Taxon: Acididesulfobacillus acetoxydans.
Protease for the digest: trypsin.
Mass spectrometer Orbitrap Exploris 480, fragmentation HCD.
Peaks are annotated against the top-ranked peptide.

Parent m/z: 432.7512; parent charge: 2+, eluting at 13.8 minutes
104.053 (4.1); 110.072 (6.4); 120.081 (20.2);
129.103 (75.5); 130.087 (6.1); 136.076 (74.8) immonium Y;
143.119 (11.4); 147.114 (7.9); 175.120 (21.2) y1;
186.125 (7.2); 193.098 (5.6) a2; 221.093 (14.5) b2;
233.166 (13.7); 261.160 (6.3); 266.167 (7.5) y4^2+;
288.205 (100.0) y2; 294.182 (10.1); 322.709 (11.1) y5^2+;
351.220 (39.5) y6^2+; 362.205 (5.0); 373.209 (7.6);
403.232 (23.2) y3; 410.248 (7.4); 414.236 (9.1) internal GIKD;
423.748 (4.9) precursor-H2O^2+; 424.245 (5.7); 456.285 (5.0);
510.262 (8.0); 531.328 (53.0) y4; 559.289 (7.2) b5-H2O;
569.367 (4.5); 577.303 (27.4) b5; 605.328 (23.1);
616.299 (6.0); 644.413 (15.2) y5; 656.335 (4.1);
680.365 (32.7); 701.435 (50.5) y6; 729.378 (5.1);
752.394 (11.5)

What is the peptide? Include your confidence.
1) YGIKDLR (prob. 0.99)
Probably mixed in: IKDVIIENPEK/3 at m/z 433.25, with y1 147.11, y3 373.21, b4 456.29, b5 569.37, y5 616.30, y6 729.38